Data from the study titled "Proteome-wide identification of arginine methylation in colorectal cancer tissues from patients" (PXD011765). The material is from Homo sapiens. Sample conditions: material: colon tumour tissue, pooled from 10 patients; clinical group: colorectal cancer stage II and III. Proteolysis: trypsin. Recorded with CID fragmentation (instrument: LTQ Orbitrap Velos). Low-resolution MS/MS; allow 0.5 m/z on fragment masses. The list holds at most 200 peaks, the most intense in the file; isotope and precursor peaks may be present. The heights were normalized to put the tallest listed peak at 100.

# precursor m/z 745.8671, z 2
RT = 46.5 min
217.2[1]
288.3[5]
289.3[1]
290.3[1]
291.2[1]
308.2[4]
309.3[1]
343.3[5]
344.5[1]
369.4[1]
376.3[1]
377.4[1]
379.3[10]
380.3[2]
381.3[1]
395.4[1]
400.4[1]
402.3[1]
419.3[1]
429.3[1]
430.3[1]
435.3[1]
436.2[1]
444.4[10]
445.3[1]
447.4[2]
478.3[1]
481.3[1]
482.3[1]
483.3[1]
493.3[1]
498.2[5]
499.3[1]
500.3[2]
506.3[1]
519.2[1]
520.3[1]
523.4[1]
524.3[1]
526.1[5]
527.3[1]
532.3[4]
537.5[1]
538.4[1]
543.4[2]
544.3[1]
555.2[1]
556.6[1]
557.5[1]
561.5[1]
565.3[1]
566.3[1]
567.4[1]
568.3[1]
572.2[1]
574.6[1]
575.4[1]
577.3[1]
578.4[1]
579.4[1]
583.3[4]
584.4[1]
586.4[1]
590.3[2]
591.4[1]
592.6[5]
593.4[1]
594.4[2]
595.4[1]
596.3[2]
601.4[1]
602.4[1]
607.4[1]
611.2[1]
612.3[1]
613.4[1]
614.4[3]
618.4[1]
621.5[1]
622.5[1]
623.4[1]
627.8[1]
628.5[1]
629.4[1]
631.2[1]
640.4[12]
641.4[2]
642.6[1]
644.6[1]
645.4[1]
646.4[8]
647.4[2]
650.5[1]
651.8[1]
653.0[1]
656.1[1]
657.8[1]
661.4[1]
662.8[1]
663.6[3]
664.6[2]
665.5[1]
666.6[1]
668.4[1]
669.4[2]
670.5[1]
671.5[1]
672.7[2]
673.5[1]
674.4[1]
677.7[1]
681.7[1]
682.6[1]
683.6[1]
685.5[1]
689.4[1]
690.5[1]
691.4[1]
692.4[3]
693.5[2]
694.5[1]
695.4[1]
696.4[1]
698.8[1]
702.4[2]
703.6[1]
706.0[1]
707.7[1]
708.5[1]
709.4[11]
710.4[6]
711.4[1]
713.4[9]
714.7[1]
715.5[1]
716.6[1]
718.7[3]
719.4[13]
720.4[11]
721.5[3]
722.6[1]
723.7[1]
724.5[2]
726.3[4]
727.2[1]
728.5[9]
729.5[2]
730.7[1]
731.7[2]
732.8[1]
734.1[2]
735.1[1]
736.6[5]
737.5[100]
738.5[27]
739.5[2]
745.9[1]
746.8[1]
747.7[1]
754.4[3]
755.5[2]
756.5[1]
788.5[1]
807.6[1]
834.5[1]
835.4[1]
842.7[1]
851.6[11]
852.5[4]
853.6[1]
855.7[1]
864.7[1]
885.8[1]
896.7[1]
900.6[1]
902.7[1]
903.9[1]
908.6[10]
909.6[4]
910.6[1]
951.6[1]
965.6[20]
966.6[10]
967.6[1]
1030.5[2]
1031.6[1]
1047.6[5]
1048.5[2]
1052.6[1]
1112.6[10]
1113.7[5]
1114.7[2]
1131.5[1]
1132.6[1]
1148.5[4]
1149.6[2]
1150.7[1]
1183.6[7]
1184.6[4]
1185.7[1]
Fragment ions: y3 (343.3), y4 (444.4), y7 (737.5), y8 (851.6), y9 (908.6), y10 (965.6), y11 (1112.6), y12 (1183.6), y12++ (592.6), b2 (308.2), b3 (379.3), b5 (583.3), b7 (754.4), b10 (1047.6), b11 (1148.5), y7-H2O (719.4), b10-NH3 (1030.5), a4 (498.2), y6 or b6 (640.4), b3 iso1 (380.3), y4 iso1 (445.3), b5 iso1 (584.4), y7 iso1 (738.5), b7 iso1 (755.5), y8 iso1 (852.5), y9 iso1 (909.6), y10 iso1 (966.6), b10-NH3 iso1 (1031.6), b10 iso1 (1048.5), y11 iso1 (1113.7), b11 iso1 (1149.6), y12 iso1 (1184.6)
First choice: FC(cam)AFGGNPPVTGPR(me) [99%]
Modifications: carbamidomethylation on C2 and methylation on R14
Formula: C67H99N19O18S
Theoretical neutral mass: 1489.7136 Da
Precursor error: +4.0 ppm